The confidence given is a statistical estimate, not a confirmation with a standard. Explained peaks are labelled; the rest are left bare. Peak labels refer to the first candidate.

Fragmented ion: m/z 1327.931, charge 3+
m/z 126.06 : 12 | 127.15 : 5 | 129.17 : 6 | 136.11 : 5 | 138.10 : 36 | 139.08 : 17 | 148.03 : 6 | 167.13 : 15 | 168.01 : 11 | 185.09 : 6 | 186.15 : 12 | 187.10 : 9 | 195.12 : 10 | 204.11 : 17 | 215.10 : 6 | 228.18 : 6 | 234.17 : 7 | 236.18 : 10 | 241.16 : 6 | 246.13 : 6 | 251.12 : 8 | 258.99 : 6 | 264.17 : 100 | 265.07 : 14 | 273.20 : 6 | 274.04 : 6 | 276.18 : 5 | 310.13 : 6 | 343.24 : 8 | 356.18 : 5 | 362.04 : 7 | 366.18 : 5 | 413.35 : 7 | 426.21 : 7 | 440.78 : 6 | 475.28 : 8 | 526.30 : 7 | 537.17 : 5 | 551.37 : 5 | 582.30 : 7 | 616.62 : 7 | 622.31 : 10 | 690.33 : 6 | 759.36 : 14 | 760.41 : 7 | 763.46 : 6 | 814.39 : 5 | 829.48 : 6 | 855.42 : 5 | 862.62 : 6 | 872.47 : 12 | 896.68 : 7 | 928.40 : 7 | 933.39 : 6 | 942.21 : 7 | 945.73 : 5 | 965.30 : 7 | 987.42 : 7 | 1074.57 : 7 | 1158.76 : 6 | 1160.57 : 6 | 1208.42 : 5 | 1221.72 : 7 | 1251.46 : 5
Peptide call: unidentified
Neutral mass: 3980.771 Da

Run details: The sample was obtained from Mus musculus. Mass spectrometer used: Orbitrap Fusion Lumos. Expect fragment mass errors of up to 0.5 m/z.